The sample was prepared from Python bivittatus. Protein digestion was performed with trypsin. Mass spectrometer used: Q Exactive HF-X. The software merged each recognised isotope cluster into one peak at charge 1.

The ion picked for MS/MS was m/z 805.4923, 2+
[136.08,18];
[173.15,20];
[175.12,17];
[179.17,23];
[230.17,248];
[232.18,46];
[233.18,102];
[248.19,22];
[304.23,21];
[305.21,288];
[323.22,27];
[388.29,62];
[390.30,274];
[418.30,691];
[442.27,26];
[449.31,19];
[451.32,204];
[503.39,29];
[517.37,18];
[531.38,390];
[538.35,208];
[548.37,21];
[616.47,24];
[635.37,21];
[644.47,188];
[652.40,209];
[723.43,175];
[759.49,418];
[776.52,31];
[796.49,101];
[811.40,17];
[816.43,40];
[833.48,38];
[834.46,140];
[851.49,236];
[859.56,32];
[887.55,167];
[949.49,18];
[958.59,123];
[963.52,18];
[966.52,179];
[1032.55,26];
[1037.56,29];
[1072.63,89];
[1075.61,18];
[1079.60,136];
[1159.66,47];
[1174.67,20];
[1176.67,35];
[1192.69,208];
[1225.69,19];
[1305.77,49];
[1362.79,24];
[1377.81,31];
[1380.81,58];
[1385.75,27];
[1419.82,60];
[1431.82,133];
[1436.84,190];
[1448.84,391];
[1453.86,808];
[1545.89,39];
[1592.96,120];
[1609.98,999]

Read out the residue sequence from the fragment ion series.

The precursor ion at m/z 805.4923 carries charge 2+, so its neutral mass is 1608.970 Da.

y ions, from the C-terminus, starting at water plus a proton (19.018):
y1 451.32: +432.30 = K(+304.21)
y2 538.35: +87.03 = S
y3 652.40: +114.05 = N
y4 723.43: +71.03 = A
y5 851.49: +128.06 = Q
y6 966.52: +115.03 = D
y7 1079.60: +113.08 = L/I
y8 1192.69: +113.09 = L/I
Remainder from the last y ion to MH+: 417.29 = L/I with the terminal +304.21

b fragments, read from the N-terminus, starting with one proton (1.007):
b1 418.30: +417.29 = L/I with the terminal +304.21
b2 531.38: +113.08 = L/I
b3 644.47: +113.09 = L/I
b4 759.49: +115.02 = D
b5 887.55: +128.06 = Q
b6 958.59: +71.04 = A
b7 1072.63: +114.04 = N
b8 1159.66: +87.03 = S
From the last b ion up to MH+ less water: 432.31 = K(+304.21)

matched_peptide = [+304.2071]-ILLDQANSK[+304.2071]; calculated_mass = 1608.970 Da. The ladders do not distinguish L from I.

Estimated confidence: 99%
Peaks accounted for:
| m/z | ion |
|---|---|
| 1609.98 | p |
| 418.30 | b1 |
| 759.49 | b4 |
| 531.38 | b2 |
| 305.21 | cleaved tag |
| 390.30 | a1 |
| 851.49 | y5 |
| 652.40 | y3 |
| 538.35 | y2 |
| 1192.69 | y8 |
| 451.32 | y1 |
| 644.47 | b3 |
| 966.52 | y6 |
| 723.43 | y4 |
| 887.55 | b5 |
| 834.46 | y5-NH3 |
| 1079.60 | y7 |
| 958.59 | b6 |
| 796.49 | p-H2O^2 |
| 1072.63 | b7 |
| 1159.66 | b8 |
| 833.48 | y5-H2O |
| 859.56 | a5 |
| 503.39 | a2 |
| 616.47 | a3 |
| 635.37 | y3-NH3 |
| 1174.67 | y8-H2O |
| 949.49 | y6-NH3 |